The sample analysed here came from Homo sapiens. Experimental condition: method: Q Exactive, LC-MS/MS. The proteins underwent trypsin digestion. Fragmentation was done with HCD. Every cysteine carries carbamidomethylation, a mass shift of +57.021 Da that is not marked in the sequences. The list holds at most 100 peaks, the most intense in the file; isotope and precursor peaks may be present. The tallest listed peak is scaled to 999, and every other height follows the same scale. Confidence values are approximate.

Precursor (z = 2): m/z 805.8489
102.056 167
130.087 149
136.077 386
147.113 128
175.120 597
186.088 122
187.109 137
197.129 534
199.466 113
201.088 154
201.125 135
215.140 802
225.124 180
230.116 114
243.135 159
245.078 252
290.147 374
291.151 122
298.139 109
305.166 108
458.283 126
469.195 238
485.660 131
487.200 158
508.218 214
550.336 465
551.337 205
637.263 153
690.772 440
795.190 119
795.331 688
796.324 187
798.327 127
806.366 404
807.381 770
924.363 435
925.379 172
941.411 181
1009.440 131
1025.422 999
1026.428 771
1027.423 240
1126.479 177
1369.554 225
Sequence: ELEDVTESAESMN(deam)R
Estimated confidence: confident
Precursor error: +3.4 ppm
Matched intensity: 54%
Cleavages seen: 9 of 13
Protein: Myosin-14 (MYH14, Q7Z406)
Protein's organism: Homo sapiens
Observed mass: 1609.683 Da
Peak annotations:
mz,ion
175.120,y1
290.147,y2
508.218,y4
637.263,y5
795.331,y7
924.363,y8
1025.422,y9
243.135,b2
487.200,b4
225.124,b2-H2O
469.195,b4-H2O
102.056,a1
215.140,a2
201.088,AE internal
201.125,VT internal
245.078,ED internal
291.151,y2 13C
1026.428,y9 13C
1027.423,y9 13C2